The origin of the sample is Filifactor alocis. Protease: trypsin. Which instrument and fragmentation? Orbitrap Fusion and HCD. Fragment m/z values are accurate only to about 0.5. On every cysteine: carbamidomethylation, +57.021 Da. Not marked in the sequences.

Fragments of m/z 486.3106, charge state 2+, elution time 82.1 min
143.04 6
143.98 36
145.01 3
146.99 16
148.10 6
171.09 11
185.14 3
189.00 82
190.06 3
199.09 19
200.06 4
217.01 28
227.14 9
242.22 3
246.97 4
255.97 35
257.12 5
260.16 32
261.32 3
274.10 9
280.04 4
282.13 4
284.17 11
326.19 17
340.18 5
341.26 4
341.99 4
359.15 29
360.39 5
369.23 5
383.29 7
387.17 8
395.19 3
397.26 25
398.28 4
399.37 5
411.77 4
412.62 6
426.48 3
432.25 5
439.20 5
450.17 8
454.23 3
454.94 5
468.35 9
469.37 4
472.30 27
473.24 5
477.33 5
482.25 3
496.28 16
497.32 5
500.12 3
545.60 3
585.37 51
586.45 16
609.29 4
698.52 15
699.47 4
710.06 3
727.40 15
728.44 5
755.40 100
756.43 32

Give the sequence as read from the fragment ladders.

For the precursor at m/z 486.3106 in charge state 2+, the neutral mass is 970.607 Da.

With water plus a proton (19.018) as the starting point, the y ladder from the C-terminus reads:
y1 146.99: +127.97 = K/Q
y2 260.16: +113.17 = L/I
y3 359.15: +98.99 = V
y4 472.30: +113.15 = L/I
y5 585.37: +113.07 = L/I
y6 698.52: +113.15 = L/I
y7 755.40: +56.88 = G
Whole peptide (MH+) minus the last y ion: 216.21 = perhaps D + T, or E + S (order unknown)

Start at 1.007 (a proton) and follow the b series from the N-terminus:
b2 217.01: +216.00 = perhaps D + T, or E + S (order unknown)
b3 274.10: +57.09 = G
b4 387.17: +113.07 = L/I
b5 500.12: +112.95 = L/I

What the steps support is [216.00]GLLLVL(K/Q); they leave the rest open. Read L as L or I.

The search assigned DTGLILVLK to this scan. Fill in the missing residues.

216.00 = DT (calculated 216.075)
Calculated mass 970.606 Da; observed 970.607 Da.

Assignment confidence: confident
Ion assignments: {"y(1)": 146.99, "a(2)": 189.00, "b(2)-H2O": 199.09, "b(2)": 217.01, "y(2)-H2O": 242.22, "b(3)-H2O": 255.97, "y(2)": 260.16, "b(3)": 274.10, "y(3)": 359.15, "b(4)": 387.17, "y(4)": 472.30, "y(4) M+1": 473.24, "b(5)-H2O": 482.25, "b(5)": 500.12, "y(5)": 585.37, "y(5) M+1": 586.45, "y(6)": 698.52, "y(6) M+1": 699.47, "y(7)": 755.40, "y(7) M+1": 756.43}